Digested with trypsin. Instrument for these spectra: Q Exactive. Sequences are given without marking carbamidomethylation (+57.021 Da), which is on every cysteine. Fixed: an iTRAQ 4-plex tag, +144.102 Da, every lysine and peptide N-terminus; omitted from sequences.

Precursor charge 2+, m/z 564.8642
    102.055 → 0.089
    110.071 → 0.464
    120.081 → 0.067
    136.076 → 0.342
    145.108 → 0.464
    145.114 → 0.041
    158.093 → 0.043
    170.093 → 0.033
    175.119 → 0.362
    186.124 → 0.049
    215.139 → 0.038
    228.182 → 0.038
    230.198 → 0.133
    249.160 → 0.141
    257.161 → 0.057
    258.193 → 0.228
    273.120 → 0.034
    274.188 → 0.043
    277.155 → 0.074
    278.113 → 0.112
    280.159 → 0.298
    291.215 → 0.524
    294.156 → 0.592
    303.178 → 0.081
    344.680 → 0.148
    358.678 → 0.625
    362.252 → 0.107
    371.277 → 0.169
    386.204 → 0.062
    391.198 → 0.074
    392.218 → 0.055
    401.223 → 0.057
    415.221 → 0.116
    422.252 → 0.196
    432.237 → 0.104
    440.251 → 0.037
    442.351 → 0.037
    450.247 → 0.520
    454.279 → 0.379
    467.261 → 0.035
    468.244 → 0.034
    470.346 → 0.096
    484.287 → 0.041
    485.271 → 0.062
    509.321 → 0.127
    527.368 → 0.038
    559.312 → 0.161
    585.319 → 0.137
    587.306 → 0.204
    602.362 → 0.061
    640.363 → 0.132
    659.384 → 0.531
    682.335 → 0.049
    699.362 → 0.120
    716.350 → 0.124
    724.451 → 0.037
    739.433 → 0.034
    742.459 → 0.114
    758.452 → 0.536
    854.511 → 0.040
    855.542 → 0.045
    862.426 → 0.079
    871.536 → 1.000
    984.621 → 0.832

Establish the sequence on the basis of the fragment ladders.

A neutral mass of 1127.714 Da follows from the precursor at m/z 564.8642 with charge 2+.

y series, C-terminal end first, starting from the mass of water plus a proton (19.018):
y1 175.119: +156.101 = R
y2 274.188: +99.069 = V
y? 602.362: +328.174 = residues not identified by this step
y? 659.384: +57.022 = G
y? 758.452: +99.068 = V
y? 871.536: +113.084 = L/I
Subtract the last y ion from the whole peptide (MH+): 257.19 = L/I with the terminal +144.10

In the b series, reading runs from the N-terminus and begins at a proton (1.007):
b1 258.193: +257.186 = L/I with the terminal +144.10
b2 371.277: +113.084 = L/I
b3 470.346: +99.069 = V
b4 527.368: +57.022 = G
b6 742.459: +215.091 = tentatively N + T, or Q + S, order unknown
b7 855.542: +113.083 = L/I
Going from the last b ion to the whole peptide (MH+ minus water): 255.17 = tentatively R + V, order unknown

Putting the steps together: LLVG[215.091]LVR. This is not a full sequence. L = Leu or Ile.

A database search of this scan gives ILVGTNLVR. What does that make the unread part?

The gap of 215.091 is TN, calculated 215.091.
Total: 1127.715 Da calculated, 1127.714 Da from the precursor.

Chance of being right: 99%
Identified fragments:
145.108 → intact tag
158.093 → y1-NH3
175.119 → y1
230.198 → a1
257.161 → y2-NH3
258.193 → b1
273.120 → internal-GTN
274.188 → y2
371.277 → b2
386.204 → internal-GTNL
442.351 → a3
470.346 → b3
484.287 → y4-NH3
527.368 → b4
602.362 → y5
659.384 → y6
724.451 → b6-H2O
742.459 → b6
758.452 → y7
854.511 → y8-NH3
855.542 → b7
871.536 → y8